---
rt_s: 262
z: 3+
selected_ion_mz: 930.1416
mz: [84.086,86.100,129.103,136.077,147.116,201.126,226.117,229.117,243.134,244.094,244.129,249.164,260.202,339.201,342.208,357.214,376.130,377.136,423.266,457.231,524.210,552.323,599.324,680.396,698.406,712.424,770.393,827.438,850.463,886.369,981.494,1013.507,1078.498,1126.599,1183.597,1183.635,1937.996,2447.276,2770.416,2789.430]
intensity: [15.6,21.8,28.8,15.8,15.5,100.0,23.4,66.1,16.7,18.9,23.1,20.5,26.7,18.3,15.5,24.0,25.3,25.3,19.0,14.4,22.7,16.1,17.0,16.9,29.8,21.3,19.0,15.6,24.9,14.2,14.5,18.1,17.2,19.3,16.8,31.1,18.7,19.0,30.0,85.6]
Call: DILDKIELIGN(deam)ENHGLYLADQYIK, tentative or DILDKIELIGNEN(deam)HGLYLADQYIK, tentative
Annotation for the leading candidate:
m/z 201.13: a2
m/z 229.12: b2
m/z 1183.64: y10
m/z 698.41: b6
m/z 129.10: y1-18
m/z 260.20: y2
m/z 850.46: y7
m/z 357.21: int. LDK
m/z 244.13: int. DK
m/z 1126.60: y9
m/z 423.27: y3
m/z 2447.28: y21
m/z 244.09: int. EN
m/z 680.40: b6-18
m/z 1183.60: b21^2+
m/z 243.13: int. IE
m/z 136.08: Y immonium
m/z 827.44: b7
m/z 342.21: b3
m/z 981.49: y17^2+
m/z 457.23: b4

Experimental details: Experimental condition: organism: Helicobacter pylori. Protein digestion was performed with trypsin.